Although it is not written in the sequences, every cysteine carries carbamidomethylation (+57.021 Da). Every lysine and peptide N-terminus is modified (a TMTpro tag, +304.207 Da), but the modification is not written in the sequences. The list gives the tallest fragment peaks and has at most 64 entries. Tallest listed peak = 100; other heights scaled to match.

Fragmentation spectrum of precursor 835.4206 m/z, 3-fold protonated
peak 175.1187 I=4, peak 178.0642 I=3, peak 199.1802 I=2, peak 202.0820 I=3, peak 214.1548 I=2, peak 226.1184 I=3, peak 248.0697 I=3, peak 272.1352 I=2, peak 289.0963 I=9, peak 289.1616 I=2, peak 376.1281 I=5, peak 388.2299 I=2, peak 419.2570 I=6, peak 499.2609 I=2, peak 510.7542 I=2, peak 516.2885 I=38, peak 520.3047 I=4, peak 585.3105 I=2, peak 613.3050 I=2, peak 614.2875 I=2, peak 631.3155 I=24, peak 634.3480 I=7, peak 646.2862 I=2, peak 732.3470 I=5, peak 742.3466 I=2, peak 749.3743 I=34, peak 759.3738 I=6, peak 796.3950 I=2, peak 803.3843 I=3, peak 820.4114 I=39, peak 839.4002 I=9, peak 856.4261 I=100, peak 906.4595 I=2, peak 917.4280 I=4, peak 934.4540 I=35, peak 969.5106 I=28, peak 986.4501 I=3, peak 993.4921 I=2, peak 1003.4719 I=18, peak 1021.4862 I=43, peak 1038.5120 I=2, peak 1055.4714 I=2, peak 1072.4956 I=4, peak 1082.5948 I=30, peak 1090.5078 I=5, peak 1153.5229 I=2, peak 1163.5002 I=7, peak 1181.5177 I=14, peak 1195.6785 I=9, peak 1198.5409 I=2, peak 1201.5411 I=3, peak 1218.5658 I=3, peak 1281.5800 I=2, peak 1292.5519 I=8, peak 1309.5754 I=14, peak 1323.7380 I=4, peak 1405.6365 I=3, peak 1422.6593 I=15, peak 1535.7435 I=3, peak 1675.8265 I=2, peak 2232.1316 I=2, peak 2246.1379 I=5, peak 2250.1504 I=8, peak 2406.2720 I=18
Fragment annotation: 175.1187 = y1, 289.1616 = y2, 388.2299 = y3, 516.2885 = y4, 631.3155 = y5, 759.3738 = y6, 856.4261 = y7, 969.5106 = y8, 1082.5948 = y9, 1195.6785 = y10, 1323.7380 = y11, 419.2570 = b1, 520.3047 = b2, 634.3480 = b3, 749.3743 = b4, 820.4114 = b5, 934.4540 = b6, 1021.4862 = b7, 1181.5177 = b8, 1309.5754 = b9, 1422.6593 = b10, 1535.7435 = b11, 272.1352 = y2-17, 499.2609 = y4-17, 614.2875 = y5-17, 742.3466 = y6-17, 839.4002 = y7-17, 732.3470 = b4-17, 803.3843 = b5-17, 917.4280 = b6-17, 1003.4719 = b7-18, 1163.5002 = b8-18, 1292.5519 = b9-17, 1405.6365 = b10-17, 906.4595 = a6, 993.4921 = a7, 1153.5229 = a8, 1281.5800 = a9, 202.0820 = internal-NS, 226.1184 = internal-PQ, 248.0697 = internal-SC, 289.0963 = internal-CQ, 376.1281 = internal-SCQ
Rank 1: NTNDANSCQIIIPQN[Deamidated]QVNR
ID confidence: near certain
Modifications: deamidation on N15 | Chemical formula: C96[13C]7H171N31[15N]2O37S | Precursor error: -0.4 ppm | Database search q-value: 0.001 | Precursor neutral mass: 2503.240 Da | Order taken from the database: none

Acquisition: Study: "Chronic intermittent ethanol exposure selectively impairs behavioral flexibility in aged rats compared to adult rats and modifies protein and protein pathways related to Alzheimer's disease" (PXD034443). Species of origin: Rattus norvegicus. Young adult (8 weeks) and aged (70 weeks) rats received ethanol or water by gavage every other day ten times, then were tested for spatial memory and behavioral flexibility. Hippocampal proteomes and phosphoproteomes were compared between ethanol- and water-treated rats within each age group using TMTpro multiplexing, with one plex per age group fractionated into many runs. Experimental condition: material: hippocampus; time: young adult (8 weeks old at start); tmt mix: ethanol gavage and water gavage rats; fraction: 15. Protease: trypsin. The data come from Q Exactive HF.